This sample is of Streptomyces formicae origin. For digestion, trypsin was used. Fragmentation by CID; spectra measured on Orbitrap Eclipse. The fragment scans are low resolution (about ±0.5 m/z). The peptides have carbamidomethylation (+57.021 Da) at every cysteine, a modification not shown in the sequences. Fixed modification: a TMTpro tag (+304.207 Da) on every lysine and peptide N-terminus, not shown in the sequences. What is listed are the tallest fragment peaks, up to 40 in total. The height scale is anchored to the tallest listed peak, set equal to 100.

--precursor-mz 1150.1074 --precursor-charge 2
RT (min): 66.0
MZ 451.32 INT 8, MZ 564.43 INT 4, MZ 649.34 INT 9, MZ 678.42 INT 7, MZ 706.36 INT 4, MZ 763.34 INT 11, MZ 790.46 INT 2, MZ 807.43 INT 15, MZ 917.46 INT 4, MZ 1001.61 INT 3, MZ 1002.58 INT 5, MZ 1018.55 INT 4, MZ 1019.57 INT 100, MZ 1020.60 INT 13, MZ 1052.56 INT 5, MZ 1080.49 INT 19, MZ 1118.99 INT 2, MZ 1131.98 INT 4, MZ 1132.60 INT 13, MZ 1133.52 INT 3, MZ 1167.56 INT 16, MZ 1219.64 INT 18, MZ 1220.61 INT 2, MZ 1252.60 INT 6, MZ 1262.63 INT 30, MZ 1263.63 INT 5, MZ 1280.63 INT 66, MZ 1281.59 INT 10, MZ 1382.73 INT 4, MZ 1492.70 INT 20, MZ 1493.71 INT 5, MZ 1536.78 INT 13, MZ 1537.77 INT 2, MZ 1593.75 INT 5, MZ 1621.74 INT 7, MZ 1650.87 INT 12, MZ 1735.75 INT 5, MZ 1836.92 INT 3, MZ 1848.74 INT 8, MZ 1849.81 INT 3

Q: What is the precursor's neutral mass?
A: 2298.200 Da, calculated as (m/z − 1.00728) × 2.

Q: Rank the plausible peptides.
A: GTGEGGPGYSIPDENLK, very high, 99%

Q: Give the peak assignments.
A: 451.32: y1, 564.43: y2, 649.34: b4, 678.42: y3, 706.36: b5, 763.34: b6, 790.46: y4-17, 807.43: y4, 917.46: b8, 1001.61: y6-18, 1002.58: y6-17, 1019.57: y6, 1020.60: y6 iso1, 1052.56: a9, 1080.49: b9, 1132.60: y7, 1133.52: y7 iso1, 1167.56: b10, 1219.64: y8, 1220.61: y8 iso1, 1252.60: a11, 1262.63: b11-18, 1280.63: b11, 1281.59: b11 iso1, 1382.73: y9, 1492.70: b13, 1493.71: b13 iso1, 1536.78: y11, 1537.77: y11 iso1, 1621.74: b14, 1650.87: y13, 1735.75: b15, 1836.92: y15, 1848.74: b16, 1849.81: b16 iso1

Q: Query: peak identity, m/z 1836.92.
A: The signal at m/z 1836.92 corresponds to y15, namely the last 15 residues (GEGGPGYSIPDENLK), charge 1+.

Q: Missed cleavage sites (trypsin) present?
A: The peptide contains none.

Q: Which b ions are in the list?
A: b4, b5, b6, b8, b9, b10, b11, b13, b14, b15 and b16.